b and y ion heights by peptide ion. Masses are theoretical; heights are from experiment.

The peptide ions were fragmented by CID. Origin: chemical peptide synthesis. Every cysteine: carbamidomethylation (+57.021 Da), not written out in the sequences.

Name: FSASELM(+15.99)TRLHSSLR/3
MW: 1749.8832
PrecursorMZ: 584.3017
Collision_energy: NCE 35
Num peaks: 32
175.12 3 y1
188.12 1 y3(2+)
235.11 10 b2
288.20 8 y2
300.17 3 y5(2+)
306.14 1 b3
356.71 3 y6(2+)
375.24 5 y3
393.18 4 b4
434.76 2 y7(2+)
462.27 8 y4
485.28 17 y8(2+)
520.25 13 b9(2+)
522.22 7 b5
558.80 12 y9(2+)
599.33 6 y5
615.34 26 y10(2+)
635.30 3 b6
645.32 5 b11(2+)
688.84 10 b12(2+)
712.41 5 y6
723.38 48 y12(2+)
732.35 3 b13(2+)
758.90 100 y13(2+)
782.34 3 b7
788.89 4 b14(2+)
802.41 55 y14(2+)
868.51 1 y7
883.39 1 b8
969.56 1 y8
1039.49 4 b9
1152.57 1 b10

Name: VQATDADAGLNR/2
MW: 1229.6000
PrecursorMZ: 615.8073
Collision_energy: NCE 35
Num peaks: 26
175.12 1 y1
228.13 27 b2
289.16 7 y2
299.17 14 b3
323.17 1 y6(2+)
400.22 5 b4
402.25 3 y3
416.20 1 y8(2+)
459.27 15 y4
466.73 1 y9(2+)
502.24 2 y10(2+)
515.25 9 b5
530.30 18 y5
566.27 9 y11(2+)
586.28 5 b6
645.33 18 y6
701.31 8 b7
716.37 20 y7
772.35 6 b8
829.37 1 b9
831.40 22 y8
932.44 36 y9
942.45 5 b10
1003.48 100 y10
1056.50 2 b11
1131.54 1 y11

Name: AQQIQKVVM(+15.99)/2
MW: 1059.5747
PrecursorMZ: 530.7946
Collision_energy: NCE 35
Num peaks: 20
166.05 35 y1
200.10 25 b2
265.12 46 y2
328.16 25 b3
349.20 2 b6(2+)
364.19 5 y3
367.22 1 y6(2+)
398.74 9 b7(2+)
431.25 21 y7(2+)
441.25 22 b4
448.27 14 b8(2+)
492.29 21 y4
495.28 4 y8(2+)
569.30 10 b5
620.34 45 y5
697.40 7 b6
733.43 44 y6
796.47 64 b7
861.49 64 y7
895.54 100 b8

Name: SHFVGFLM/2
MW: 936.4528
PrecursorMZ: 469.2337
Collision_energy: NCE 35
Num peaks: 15
150.06 24 y1
225.10 1 b2
263.14 21 y2
264.63 1 b5(2+)
338.17 1 b6(2+)
372.17 5 b3
394.71 28 b7(2+)
410.21 1 y3
425.72 1 y7(2+)
528.26 2 b5
566.30 1 y5
675.32 31 b6
713.37 1 y6
788.41 100 b7
850.43 1 y7

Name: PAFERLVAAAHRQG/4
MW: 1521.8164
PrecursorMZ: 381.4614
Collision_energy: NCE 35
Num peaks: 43
169.10 5 b2
190.10 1 y5(3+)
204.10 1 y2
237.46 1 y7(3+)
249.13 15 y4(2+)
270.48 1 y8(3+)
284.65 5 y5(2+)
301.16 3 b5(2+)
308.18 1 y9(3+)
316.17 1 b3
320.17 4 y6(2+)
355.69 9 y7(2+)
360.20 16 y3
360.21 16 y10(3+)
388.55 1 b11(3+)
403.23 3 y11(3+)
405.22 2 y8(2+)
407.23 2 b7(2+)
440.58 4 b12(3+)
442.75 7 b8(2+)
445.21 1 b4
452.25 83 y12(3+)
461.76 2 y9(2+)
475.93 100 y13(3+)
478.27 6 b9(2+)
497.26 13 y4
513.79 1 b10(2+)
539.82 1 y10(2+)
568.30 5 y5
582.32 1 b11(2+)
601.31 1 b5
604.34 3 y11(2+)
639.33 3 y6
660.37 1 b12(2+)
677.87 1 y12(2+)
710.37 2 y7
713.39 1 y13(2+)
714.39 1 b6
809.44 1 y8
813.46 1 b7
884.50 1 b8
922.52 1 y9
955.54 1 b9

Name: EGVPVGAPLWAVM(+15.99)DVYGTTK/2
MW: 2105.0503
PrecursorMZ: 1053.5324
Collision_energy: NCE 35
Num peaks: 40
349.21 1 y3
383.19 1 b4
406.23 1 y4
482.26 1 b5
539.28 1 b6
550.77 1 y10(2+)
569.29 3 y5
610.32 7 b7
643.81 1 y11(2+)
668.36 1 y6
700.35 1 y12(2+)
707.37 1 b8
748.88 3 y13(2+)
783.39 2 y7
784.39 2 y14(2+)
812.91 2 y15(2+)
820.46 2 b9
862.44 1 y16(2+)
910.97 100 y17(2+)
930.42 4 y8
960.50 4 y18(2+)
1006.54 3 b10
1029.49 5 y9
1077.57 1 b11
1100.53 10 y10
1176.64 1 b12
1286.61 7 y11
1323.68 1 b13
1399.69 1 y12
1438.70 1 b14
1496.75 38 y13
1537.77 1 b15
1567.78 2 y14
1624.80 8 y15
1700.84 1 b16
1723.87 1 y16
1757.86 1 b17
1820.93 1 y17
1858.90 1 b18
1959.95 1 b19

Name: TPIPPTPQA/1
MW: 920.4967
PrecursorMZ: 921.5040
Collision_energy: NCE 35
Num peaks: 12
312.19 1 b3
315.17 4 y3
409.24 1 b4
416.21 1 y4
506.30 1 b5
513.27 1 y5
607.34 10 b6
610.32 100 y6
704.40 1 b7
723.40 5 y7
820.46 1 y8
832.46 7 b8

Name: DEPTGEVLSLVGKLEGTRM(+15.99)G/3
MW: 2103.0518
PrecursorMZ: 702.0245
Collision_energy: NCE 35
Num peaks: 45
223.07 1 y2
245.08 5 b2
269.13 1 y5(2+)
333.65 1 y6(2+)
342.13 1 b3
379.18 1 y3
390.19 1 y7(2+)
443.18 1 b4
454.24 1 y8(2+)
480.22 1 y4
482.75 2 y9(2+)
500.20 1 b5
532.28 1 y10(2+)
537.24 2 y5
588.82 1 y11(2+)
629.24 1 b6
632.34 2 y12(2+)
663.35 1 b13(2+)
666.29 2 y6
688.88 2 y13(2+)
719.89 1 b14(2+)
728.31 1 b7
738.42 4 y14(2+)
779.37 1 y7
784.41 1 b15(2+)
802.94 2 y15(2+)
812.93 1 b16(2+)
831.45 7 y16(2+)
841.39 1 b8
863.45 1 b17(2+)
881.97 6 y17(2+)
907.47 1 y8
928.43 1 b9
930.50 100 y18(2+)
941.50 1 b18(2+)
964.49 1 y9
995.02 1 y19(2+)
1041.51 1 b10
1063.56 1 y10
1140.58 1 b11
1176.64 1 y11
1197.60 1 b12
1263.67 1 y12
1325.69 1 b13
1438.78 1 b14

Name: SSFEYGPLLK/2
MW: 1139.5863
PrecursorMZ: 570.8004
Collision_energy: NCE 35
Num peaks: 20
175.07 3 b2
260.20 6 y2
264.18 1 y5(2+)
322.14 4 b3
373.28 2 y3
410.23 1 y7(2+)
451.18 24 b4
470.33 28 y4
483.77 100 y8(2+)
527.28 71 y9(2+)
527.36 71 y5
614.25 21 b5
671.27 12 b6
690.42 76 y6
768.32 1 b7
819.46 40 y7
881.40 6 b8
966.53 24 y8
994.49 14 b9
1053.56 1 y9

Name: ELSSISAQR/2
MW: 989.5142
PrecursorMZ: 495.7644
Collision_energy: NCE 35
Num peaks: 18
175.12 4 y1
243.13 6 b2
303.18 10 y2
330.17 1 b3
331.19 1 y6(2+)
374.21 22 y3
374.70 22 y7(2+)
417.20 2 b4
431.24 1 y8(2+)
461.25 100 y4
530.28 4 b5
574.33 14 y5
617.31 1 b6
661.36 9 y6
688.35 1 b7
748.39 20 y7
816.41 1 b8
861.48 1 y8